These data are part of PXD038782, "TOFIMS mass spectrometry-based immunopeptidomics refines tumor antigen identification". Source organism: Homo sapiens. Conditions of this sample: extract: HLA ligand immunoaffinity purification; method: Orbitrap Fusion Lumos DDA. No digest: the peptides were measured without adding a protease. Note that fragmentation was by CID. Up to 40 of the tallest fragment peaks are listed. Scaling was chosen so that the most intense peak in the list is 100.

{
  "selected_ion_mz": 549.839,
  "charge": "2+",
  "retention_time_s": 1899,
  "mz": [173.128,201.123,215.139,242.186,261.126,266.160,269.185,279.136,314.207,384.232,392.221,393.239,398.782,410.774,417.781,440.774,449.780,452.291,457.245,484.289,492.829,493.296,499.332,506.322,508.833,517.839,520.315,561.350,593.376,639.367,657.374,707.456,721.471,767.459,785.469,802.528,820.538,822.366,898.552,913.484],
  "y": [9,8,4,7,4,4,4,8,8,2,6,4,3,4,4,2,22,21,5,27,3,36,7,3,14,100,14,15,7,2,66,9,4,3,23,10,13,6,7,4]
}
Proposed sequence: SLIKHKIM[+15.9949]L - high, 99%
Molecular formula: C50H91N13O12S
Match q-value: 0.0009
Source protein: V-type proton ATPase catalytic subunit A (ATP6V1A, P38606)
Species: Homo sapiens
Residues whose order the peaks leave open: none
Peak identities: 279.136 -> y2 +M[+15.9949]L; 392.221 -> y3 +I; 520.315 -> y4 +K; 657.374 -> y5 +H; 785.469 -> y6 +K; 393.239 -> y6 2+; 898.552 -> y7 +I; 449.780 -> y7 2+; 506.322 -> y8 2+ +L; 201.123 -> b2 +SL; 314.207 -> b3 +I; 707.456 -> b6 +KHK; 820.538 -> b7 +I; 410.774 -> b7 2+; 484.289 -> b8 2+ +M[+15.9949]; 215.139 -> y2-CH4SO; 261.126 -> y2-H2O; 593.376 -> y5-CH4SO; 721.471 -> y6-CH4SO; 417.781 -> y7-CH4SO 2+; 561.350 -> b5-H2O; 802.528 -> b7-H2O; 173.128 -> a2; 517.839 -> precursor-CH4SO 2+; 242.186 -> internal IK; 266.160 -> internal KH